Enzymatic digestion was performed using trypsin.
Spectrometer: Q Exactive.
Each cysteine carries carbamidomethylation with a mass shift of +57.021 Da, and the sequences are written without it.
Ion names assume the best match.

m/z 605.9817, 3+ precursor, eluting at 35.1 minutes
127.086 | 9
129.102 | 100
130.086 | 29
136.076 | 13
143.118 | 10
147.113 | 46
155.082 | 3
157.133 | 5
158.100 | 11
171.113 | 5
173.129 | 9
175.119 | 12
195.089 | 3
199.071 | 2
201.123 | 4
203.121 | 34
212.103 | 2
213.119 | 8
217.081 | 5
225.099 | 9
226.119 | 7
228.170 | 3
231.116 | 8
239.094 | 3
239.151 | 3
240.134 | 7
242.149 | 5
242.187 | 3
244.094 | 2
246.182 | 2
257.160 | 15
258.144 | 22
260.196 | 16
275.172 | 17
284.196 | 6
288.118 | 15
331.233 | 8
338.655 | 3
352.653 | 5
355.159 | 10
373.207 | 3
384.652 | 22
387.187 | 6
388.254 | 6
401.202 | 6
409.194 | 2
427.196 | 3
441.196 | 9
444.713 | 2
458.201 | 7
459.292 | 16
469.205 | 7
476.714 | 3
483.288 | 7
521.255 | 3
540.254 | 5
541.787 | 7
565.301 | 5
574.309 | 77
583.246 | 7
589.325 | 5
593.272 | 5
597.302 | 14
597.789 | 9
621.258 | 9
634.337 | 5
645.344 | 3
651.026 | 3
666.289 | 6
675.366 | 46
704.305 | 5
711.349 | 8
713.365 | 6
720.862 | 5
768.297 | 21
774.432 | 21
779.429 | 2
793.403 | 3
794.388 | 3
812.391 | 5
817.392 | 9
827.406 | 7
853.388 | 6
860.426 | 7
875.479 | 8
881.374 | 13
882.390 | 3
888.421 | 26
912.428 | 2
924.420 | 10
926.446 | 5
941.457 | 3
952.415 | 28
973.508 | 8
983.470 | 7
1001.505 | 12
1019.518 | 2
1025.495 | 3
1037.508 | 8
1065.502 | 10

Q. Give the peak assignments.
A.
- 147.113: y1 +K
- 275.172: y2 +Q
- 388.254: y3 +I
- 459.292: y4 +A
- 574.309: y5 +D
- 675.366: y6 +T
- 774.432: y7 +V
- 875.479: y8 +T
- 793.403: y15 2+
- 231.116: b2 +MV
- 713.365: b7
- 827.406: b8 +N
- 941.457: b9 +N
- 129.102: y1-H2O
- 130.086: y1-NH3
- 257.160: y2-H2O
- 258.144: y2-NH3
- 720.862: y14-NH3 2+
- 924.420: b9-NH3
- 203.121: a2
- 226.119: internal-PGA
- 288.118: internal-TDA
- 355.159: internal-PGAE
- 387.187: internal-VTDA
- 401.202: internal-TDAI
- 469.205: internal-PGAEN
- 583.246: internal-PGAENN

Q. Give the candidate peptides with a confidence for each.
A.
#1 MVKPGAENNTVTDAIQK	99%